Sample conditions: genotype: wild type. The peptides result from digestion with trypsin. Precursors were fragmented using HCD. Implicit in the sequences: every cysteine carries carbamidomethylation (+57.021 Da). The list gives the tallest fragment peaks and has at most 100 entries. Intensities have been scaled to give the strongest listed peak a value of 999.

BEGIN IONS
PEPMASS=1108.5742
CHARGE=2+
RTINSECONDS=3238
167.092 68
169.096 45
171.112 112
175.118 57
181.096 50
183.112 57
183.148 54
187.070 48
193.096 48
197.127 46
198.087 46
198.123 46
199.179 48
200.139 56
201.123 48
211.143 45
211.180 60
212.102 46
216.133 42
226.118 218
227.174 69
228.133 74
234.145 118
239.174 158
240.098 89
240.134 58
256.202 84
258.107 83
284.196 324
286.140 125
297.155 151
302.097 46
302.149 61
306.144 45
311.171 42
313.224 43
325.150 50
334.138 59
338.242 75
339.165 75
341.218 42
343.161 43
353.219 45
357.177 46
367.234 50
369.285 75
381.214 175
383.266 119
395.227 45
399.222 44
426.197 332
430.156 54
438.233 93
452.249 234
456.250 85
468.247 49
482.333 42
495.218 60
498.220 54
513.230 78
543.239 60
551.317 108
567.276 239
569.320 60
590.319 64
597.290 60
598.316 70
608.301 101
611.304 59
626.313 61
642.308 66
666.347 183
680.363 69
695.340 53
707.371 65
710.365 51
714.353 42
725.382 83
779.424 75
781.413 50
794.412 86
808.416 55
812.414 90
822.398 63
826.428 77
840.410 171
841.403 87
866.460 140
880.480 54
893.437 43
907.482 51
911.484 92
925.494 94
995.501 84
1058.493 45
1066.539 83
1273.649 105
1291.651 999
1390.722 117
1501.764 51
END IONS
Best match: LGLLGDEQVPQAESIVDAFSK [0.99]
Modified residues: none | Calculated mass: 2215.1372 Da | Error: -1.5 ppm | Intensity explained: 62% | Backbone bonds with an ion: 13 of 20 | Termini: one end was not made by the enzyme
Peaks accounted for:
1291.651 → y12
426.197 → internal PQAE
284.196 → b3
567.276 → y5
452.249 → y4
226.118 → internal PQ
666.347 → y6
381.214 → y3
297.155 → internal PQA
866.460 → y8
286.140 → internal LGD
234.145 → y2
1390.722 → y13
171.112 → b2
551.317 → b6-H2O
1273.649 → y12-H2O
925.494 → b9
240.098 → internal EQ-H2O
995.501 → y9
256.202 → a3
258.107 → internal EQ
1066.539 → y10
513.230 → internal PQAES
826.428 → b8
779.424 → y7
339.165 → internal EQV-H2O
228.133 → internal QV
227.174 → internal LL
680.363 → b7-H2O
626.313 → internal PQAESI
334.138 → internal DAF
183.112 → internal SI-H2O
200.139 → internal QV-CO
808.416 → b8-H2O
430.156 → internal GDEQ
907.482 → b9-H2O
199.179 → internal LL-CO
201.123 → internal SI
187.070 → internal DA
197.127 → internal VP
302.097 → internal GDE
357.177 → internal EQV
198.123 → internal PQ-CO
306.144 → internal AFS
399.222 → internal LLGD
341.218 → internal GLLG
216.133 → y2-H2O